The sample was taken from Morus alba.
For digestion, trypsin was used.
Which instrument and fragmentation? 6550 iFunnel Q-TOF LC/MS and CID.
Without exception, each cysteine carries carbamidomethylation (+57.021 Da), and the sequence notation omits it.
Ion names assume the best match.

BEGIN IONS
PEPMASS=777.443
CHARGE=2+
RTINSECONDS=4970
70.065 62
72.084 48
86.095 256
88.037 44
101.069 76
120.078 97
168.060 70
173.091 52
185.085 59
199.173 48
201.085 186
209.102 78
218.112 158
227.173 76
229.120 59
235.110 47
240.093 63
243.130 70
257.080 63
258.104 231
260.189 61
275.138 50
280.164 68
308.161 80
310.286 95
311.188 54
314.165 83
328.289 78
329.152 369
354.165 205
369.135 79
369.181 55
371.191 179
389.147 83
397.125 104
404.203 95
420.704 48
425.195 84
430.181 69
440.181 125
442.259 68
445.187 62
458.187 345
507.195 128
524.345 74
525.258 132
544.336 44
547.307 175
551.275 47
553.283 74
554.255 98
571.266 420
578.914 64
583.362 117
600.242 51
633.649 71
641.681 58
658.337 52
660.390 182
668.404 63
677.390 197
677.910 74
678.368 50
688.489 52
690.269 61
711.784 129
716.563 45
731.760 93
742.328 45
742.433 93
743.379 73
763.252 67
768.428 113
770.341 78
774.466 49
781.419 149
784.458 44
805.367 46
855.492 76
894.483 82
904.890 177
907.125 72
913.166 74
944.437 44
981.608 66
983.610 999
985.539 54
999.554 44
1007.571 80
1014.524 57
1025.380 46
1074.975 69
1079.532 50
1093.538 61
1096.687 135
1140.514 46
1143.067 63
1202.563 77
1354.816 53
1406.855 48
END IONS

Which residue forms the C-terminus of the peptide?
That is lysine (K).

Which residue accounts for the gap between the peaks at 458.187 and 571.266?
With a residue mass of 113.084, leucine or isoleucine (L/I) matches the gap of 113.079.

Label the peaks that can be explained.
547.307 = y5 | 660.390 = y6 | 983.610 = y9 | 1096.687 = y10 | 677.390 = y12^2 | 201.085 = b2 | 329.152 = b3 | 458.187 = b4 | 571.266 = b5 | 781.419 = b7 | 894.483 = b8 | 1007.571 = b9 | 442.259 = y4-18 | 668.404 = y12-18^2 | 440.181 = b4-18 | 554.255 = b5-17 | 173.091 = a2 | 768.428 = parent-18^2 | 227.173 = internal-LI | 371.191 = internal-QEL | 524.345 = internal-PLILS | 70.065 = imm. P | 86.095 = imm. L/I

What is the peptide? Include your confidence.
AEQELPLILSAELK - 0.99

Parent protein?
VOC domain-containing protein (L484_015849, W9RDZ4, Morus notabilis), residues 60 to 73.

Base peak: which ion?
The ion y9 gives the peak at m/z 983.610; it corresponds to the last 9 residues (PLILSAELK), charge 1+.